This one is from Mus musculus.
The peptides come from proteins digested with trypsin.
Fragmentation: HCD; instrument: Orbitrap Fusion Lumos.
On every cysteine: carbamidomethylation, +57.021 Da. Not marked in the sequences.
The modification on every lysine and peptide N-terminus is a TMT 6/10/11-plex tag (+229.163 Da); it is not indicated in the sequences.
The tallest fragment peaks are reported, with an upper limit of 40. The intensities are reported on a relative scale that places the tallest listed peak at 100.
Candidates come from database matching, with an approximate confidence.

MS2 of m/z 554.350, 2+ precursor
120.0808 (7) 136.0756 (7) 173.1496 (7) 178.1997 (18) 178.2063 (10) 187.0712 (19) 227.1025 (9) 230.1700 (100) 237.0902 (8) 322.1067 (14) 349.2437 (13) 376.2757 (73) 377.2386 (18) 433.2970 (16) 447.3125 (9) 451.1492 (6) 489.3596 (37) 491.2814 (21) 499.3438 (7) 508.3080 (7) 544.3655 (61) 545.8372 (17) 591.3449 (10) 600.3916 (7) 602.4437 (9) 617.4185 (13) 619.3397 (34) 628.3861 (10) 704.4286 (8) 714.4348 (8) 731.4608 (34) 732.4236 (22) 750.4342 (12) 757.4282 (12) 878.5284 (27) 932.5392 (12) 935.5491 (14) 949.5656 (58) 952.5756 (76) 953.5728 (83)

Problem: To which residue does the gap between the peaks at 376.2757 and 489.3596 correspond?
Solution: For a gap of 113.0839, the match is leucine or isoleucine (L/I), with residue mass 113.0841.

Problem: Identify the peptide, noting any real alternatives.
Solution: FGGGALK
Reliability: 85%

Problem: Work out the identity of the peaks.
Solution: 230.1700 (cleaved tag), 376.2757 (y1), 489.3596 (y2), 731.4608 (y6), 619.3397 (b5), 732.4236 (b6), 491.2814 (b3), 377.2386 (b1), 545.8372 (parent-NH3++), 617.4185 (y4), 349.2437 (a1), 591.3449 (a5), 704.4286 (a6), 714.4348 (y6-NH3), 600.3916 (y4-NH3), 120.0808 (imm(F))

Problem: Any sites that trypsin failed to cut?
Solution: It has none.

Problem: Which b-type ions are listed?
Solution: b1, b3, b5 and b6.

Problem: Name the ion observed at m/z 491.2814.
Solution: Ion: b3. m/z: 491.2814. Corresponds to the first 3 residues (FGG), charge 1+.

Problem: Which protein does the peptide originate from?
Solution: Rab-like protein 3 (Rabl3, Q9D4V7), residues 225 to 231.